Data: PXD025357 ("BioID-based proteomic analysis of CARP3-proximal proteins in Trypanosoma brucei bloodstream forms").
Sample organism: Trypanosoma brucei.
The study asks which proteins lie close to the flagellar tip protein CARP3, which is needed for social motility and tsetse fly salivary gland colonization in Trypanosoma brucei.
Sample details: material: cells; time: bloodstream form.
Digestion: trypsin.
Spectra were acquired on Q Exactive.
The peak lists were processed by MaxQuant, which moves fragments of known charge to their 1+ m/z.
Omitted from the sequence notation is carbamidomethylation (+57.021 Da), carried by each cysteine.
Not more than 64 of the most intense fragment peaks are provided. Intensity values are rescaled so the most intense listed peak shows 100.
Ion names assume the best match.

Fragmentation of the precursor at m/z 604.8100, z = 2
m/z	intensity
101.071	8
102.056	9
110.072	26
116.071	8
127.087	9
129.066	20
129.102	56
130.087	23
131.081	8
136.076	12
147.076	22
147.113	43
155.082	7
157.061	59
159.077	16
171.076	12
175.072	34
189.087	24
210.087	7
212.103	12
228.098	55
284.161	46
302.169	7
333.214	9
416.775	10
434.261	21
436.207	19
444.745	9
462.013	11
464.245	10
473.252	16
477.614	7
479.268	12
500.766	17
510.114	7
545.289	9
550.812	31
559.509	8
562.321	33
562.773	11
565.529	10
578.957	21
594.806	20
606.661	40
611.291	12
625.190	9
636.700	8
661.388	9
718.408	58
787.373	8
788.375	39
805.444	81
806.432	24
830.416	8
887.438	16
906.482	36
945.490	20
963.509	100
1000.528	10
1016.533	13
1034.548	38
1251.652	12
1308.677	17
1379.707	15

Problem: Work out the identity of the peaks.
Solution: 101.071 immonium Q | 129.066 internal-AG | 129.102 y1-H2O+ | 130.087 y1-NH3+ | 131.081 internal-SA-CO | 147.076 a2+ | 147.113 y1+ | 157.061 b2-H2O+ | 159.077 internal-SA | 171.076 internal-TS-H2O | 175.072 b2+ | 189.087 internal-TS | 228.098 b3-H2O+ | 333.214 y3+ | 434.261 y4+ | 444.745 y9-H2O++ | 473.252 y10-H2O++ | 545.289 y5-NH3+ | 562.321 y5+ | 661.388 y6+ | 718.408 y7+ | 805.444 y8+ | 906.482 y9+ | 963.509 y10+ | 1016.533 y11-H2O+ | 1034.548 y11+

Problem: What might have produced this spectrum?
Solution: SSAGTSGVQTSVK, 0.99